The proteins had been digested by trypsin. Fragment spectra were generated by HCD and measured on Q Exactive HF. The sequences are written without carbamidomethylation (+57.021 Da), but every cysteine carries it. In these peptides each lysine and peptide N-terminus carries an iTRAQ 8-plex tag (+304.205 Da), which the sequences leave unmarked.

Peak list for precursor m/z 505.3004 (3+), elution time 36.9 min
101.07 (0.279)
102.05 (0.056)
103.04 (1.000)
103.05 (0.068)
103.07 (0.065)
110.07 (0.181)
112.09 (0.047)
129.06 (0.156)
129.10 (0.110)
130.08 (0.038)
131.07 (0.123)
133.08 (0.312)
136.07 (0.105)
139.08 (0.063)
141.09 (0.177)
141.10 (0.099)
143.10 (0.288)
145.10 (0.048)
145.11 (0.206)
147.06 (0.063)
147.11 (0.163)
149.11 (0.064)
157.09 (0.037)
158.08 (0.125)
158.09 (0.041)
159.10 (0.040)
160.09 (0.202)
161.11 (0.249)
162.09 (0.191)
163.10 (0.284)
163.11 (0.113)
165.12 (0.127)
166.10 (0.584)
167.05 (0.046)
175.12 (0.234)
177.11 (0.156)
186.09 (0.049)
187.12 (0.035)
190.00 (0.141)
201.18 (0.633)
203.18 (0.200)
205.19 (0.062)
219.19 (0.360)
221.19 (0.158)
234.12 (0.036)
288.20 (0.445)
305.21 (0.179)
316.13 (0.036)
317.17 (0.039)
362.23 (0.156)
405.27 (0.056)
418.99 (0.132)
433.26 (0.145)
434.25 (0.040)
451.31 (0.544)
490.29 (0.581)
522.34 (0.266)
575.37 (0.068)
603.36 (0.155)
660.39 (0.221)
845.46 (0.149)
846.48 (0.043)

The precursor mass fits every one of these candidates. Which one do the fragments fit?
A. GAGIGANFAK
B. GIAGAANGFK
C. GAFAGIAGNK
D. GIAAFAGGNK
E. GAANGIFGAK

Candidate A. The b and y ion matches total 6 for A, 2 for B, 3 for C, 2 for D and 3 for E.

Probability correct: 99%
Assignments:
y1 451.31
y2 522.34
b1 362.23
b2 433.26
b3 490.29
b4 603.36
b5 660.39
b7 845.46
a2 405.27
a4 575.37
intact tag 305.21